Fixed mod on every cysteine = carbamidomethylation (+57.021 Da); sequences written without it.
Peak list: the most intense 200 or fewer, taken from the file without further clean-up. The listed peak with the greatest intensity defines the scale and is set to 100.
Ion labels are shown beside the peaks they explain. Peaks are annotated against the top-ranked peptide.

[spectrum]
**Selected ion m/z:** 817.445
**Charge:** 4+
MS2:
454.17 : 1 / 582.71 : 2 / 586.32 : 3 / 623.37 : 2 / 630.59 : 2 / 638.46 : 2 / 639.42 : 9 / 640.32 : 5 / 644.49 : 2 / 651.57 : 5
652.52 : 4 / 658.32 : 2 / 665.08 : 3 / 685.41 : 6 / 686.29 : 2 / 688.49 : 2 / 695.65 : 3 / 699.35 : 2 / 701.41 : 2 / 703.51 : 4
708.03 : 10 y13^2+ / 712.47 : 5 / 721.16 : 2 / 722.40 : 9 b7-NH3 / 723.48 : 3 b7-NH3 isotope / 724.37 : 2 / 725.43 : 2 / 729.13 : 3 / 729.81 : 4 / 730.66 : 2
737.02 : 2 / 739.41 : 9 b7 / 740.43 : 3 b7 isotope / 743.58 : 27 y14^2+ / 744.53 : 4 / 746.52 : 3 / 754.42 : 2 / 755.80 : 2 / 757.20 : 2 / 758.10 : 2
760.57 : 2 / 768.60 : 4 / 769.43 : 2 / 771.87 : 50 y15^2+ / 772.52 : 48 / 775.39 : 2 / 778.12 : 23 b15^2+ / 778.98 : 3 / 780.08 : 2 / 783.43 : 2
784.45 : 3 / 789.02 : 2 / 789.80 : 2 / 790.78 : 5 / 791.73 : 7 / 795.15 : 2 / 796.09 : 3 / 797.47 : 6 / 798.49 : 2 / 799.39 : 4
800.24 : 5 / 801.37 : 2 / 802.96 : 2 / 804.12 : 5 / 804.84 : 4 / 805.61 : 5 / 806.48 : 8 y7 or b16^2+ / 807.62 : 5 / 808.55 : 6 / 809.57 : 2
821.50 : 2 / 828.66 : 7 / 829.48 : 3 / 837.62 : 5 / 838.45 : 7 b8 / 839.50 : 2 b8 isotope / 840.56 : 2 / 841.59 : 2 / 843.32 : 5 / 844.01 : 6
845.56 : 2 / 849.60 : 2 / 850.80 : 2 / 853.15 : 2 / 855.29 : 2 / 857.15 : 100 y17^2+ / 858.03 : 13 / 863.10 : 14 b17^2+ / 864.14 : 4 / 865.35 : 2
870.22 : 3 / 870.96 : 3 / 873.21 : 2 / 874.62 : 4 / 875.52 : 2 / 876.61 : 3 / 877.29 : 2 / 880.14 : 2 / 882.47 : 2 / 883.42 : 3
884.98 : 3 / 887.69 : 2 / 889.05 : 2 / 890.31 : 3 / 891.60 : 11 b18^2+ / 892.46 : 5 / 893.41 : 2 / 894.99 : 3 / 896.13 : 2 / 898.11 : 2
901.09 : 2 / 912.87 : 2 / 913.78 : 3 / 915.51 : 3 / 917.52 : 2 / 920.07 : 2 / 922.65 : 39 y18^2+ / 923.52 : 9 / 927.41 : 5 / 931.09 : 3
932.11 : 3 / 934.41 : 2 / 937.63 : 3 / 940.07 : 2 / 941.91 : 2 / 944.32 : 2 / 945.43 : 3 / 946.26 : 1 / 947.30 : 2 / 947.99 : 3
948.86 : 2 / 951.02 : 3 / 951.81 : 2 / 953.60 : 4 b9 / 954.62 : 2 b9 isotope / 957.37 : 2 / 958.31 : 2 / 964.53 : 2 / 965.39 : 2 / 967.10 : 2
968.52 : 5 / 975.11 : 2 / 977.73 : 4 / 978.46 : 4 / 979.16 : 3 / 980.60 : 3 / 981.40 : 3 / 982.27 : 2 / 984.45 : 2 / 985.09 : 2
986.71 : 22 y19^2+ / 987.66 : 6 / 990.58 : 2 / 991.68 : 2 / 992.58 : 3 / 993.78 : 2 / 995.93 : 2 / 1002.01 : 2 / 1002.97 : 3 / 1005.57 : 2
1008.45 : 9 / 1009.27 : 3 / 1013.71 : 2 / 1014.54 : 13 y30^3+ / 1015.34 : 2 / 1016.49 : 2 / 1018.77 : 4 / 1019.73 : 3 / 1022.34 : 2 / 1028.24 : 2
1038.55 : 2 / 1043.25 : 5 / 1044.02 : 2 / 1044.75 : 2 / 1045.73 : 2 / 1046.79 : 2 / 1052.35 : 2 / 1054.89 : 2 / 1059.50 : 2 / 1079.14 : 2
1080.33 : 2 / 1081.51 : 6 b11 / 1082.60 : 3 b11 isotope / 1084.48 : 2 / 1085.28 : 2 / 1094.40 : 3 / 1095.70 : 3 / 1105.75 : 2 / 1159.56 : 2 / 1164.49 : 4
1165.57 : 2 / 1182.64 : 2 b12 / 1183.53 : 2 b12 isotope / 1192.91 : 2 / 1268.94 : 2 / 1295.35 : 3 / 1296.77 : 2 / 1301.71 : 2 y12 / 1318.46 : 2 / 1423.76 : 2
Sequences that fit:
#1 LIADNLVVDGATLQMGIGAIPDAVLSQLGHHK, 99%
Elemental formula: C144H240N40O44S
Cleavages seen: 13 of 31
Observed mass: 3265.751 Da
Residues whose order the peaks leave open: A3-V7, G10-A11, G16-I17, P21-K32

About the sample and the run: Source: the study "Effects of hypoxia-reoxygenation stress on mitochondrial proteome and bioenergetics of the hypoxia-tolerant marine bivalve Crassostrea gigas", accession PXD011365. Sample source (organism): Magallana gigas. The sample: material: gill mitochondria; extract: phosphoprotein-enriched mitochondrial proteins. The enzyme used for digestion was trypsin. The fragment scans are low resolution (about ±0.5 m/z).